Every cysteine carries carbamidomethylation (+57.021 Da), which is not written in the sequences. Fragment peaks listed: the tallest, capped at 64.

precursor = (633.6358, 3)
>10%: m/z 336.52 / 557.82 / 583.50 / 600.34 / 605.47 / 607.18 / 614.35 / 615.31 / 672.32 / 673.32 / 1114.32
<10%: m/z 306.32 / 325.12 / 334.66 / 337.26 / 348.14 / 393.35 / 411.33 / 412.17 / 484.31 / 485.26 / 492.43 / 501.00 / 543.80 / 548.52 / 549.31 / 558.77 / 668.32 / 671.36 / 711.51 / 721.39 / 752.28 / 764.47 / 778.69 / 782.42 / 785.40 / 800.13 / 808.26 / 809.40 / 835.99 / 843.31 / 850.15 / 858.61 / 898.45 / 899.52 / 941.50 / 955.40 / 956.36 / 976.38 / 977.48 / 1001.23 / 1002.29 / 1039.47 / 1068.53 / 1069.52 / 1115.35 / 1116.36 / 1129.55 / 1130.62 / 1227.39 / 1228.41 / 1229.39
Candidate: SGMSHEEDQLIPNLYR[Label:13C(6)15N(4)]
Posterior probability: 85%
Modifications: a heavy SILAC label on R16
Molecular formula: C74[13C]6H125N19[15N]4O28S
Precursor error: -0.6 ppm
Matched intensity: 60%
Backbone bonds with an ion: 2 of 15
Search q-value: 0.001
Protein: Pre-mRNA-processing-splicing factor 8 (PRPF8, Q6P2Q9)
Taxon: Homo sapiens
Fragment ions:
672.32 → y5
336.52 → y5(2+)
785.40 → y6 +I
393.35 → y6(2+)
1114.32 → b10
557.82 → b10(2+)
1227.39 → b11 +I
614.35 → b11(2+)
605.47 → b11-H2O(2+)
673.32 → y5 iso1
1115.35 → b10 iso1
1228.41 → b11 iso1

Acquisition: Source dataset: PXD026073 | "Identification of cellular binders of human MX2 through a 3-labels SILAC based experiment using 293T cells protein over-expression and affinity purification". The sample was taken from Homo sapiens. Recorded for this sample: strain: 293T; material: cell lysate; extract: streptavidin affinity purification. Cleaved with trypsin. Spectrometer: LTQ Orbitrap Velos. MS2 resolution: low (0.5 m/z tolerance).